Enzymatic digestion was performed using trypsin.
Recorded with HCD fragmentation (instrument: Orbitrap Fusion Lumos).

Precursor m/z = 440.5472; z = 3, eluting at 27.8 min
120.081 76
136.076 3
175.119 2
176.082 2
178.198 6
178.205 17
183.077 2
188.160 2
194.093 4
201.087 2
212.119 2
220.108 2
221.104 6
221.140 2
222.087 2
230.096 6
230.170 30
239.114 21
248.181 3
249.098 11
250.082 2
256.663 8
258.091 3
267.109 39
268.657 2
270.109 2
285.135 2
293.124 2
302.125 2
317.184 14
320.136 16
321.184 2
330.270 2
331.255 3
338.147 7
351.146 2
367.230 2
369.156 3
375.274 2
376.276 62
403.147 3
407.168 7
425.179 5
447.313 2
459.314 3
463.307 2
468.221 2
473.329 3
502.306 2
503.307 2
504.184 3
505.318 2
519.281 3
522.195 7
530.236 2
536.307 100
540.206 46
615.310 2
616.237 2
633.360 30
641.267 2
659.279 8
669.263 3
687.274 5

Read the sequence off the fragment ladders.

Precursor neutral mass is 1318.620 Da (m/z 440.5472, charge state 3+).

For the y series, read from the C-terminus and start from water plus a proton (19.018):
y1 376.276: +357.258 = K(+229.16)
y2 536.307: +160.031 = C(+57.02)
y3 633.360: +97.053 = P
Gap from the last y ion to MH+: 686.27 = a gap that this step does not resolve

We read the b series from the N-terminus, starting from a proton (1.007):
b2 267.109: +266.102 = a gap that may be E + H (this step gives no order)
b3 338.147: +71.038 = A
b4 425.179: +87.032 = S
b5 540.206: +115.027 = D
b6 687.274: +147.068 = F
How far from the last b ion to MH+ minus water? 614.34 = a gap that this step does not resolve

Together the steps give (266.102 Da)ASDFPC(+57.02)K(+229.16), with each open stretch written as its mass.

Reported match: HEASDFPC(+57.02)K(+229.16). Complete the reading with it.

HE accounts for the 266.102 gap (calc. 266.102).
Peptide mass: 1318.618 Da (calculated).

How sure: 99%
Annotated peaks:
- 120.08: Imm-F
- 183.08: int(EA-H2O)
- 201.09: int(EA)
- 230.10: int(PC(+57.02)-CO)
- 230.17: cleaved tag
- 239.11: a2
- 249.10: b2-H2O
- 258.09: int(PC(+57.02))
- 267.11: b2
- 268.66: y2 2+
- 317.18: y3 2+
- 320.14: b3-H2O
- 338.15: b3
- 376.28: y1
- 403.15: int(EASD)
- 407.17: b4-H2O
- 425.18: b4
- 519.28: y2-NH3
- 522.20: b5-H2O
- 536.31: y2
- 540.21: b5
- 633.36: y3
- 659.28: a6
- 669.26: b6-H2O
- 687.27: b6